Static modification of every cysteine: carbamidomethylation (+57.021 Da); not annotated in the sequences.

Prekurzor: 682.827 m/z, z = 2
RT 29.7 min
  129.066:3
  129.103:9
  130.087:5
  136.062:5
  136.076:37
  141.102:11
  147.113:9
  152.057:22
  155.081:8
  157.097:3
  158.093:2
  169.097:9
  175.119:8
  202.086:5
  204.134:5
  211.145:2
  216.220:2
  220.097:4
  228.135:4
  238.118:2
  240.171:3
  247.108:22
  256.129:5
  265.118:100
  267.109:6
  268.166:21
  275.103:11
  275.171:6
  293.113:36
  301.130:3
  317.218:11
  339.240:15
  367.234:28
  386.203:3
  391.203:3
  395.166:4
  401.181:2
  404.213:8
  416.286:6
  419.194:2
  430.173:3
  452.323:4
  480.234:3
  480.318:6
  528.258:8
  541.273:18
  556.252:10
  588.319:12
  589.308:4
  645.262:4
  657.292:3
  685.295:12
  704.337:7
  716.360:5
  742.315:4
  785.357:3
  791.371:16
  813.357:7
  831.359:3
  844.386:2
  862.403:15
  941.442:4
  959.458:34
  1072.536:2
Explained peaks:
147.113 → y1+ +K
275.171 → y3+ +GA
404.213 → y4+ +E
541.273 → y5+ +H
704.337 → y6+ +Y
791.371 → y7+ +S
862.403 → y8+ +A
959.458 → y9+ +P
480.234 → y9++
1072.536 → y10+ +L
293.113 → b2+ +EY
129.103 → y1-H2O+
130.087 → y1-NH3+
386.203 → y4-H2O+
844.386 → y8-H2O+
941.442 → y9-H2O+
528.258 → y10-NH3++
275.103 → b2-H2O+
265.118 → a2+
129.066 → int. GA
141.102 → int. PA-CO
169.097 → int. PA
211.145 → int. LP
238.118 → int. PAS-H2O
256.129 → int. PAS
267.109 → int. HE
301.130 → int. YH
395.166 → int. HEGA
419.194 → int. PASY
430.173 → int. YHE
556.252 → int. PASYH
685.295 → int. PASYHE
136.076 → immonium Y
Interpretation: EYLPASYHEGAK, 0.99
Theoretical neutral mass: 1363.6408 Da
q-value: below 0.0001
Precursor neutral mass: 1363.639 Da
Order taken from the database: E1-Y2, G10-A11

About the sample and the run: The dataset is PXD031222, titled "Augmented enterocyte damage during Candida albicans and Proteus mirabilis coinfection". The study covers Candida albicans and Proteus mirabilis HI4320. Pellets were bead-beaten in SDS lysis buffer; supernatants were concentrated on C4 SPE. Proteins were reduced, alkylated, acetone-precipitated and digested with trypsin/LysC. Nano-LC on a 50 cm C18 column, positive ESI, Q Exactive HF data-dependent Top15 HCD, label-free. The sample: strain: HI4320; medium: KBM cell culture medium; treatment: none (unconditioned medium); time: 5 h. Proteins were subjected to digestion with trypsin. Mass spectrometer used: Q Exactive HF.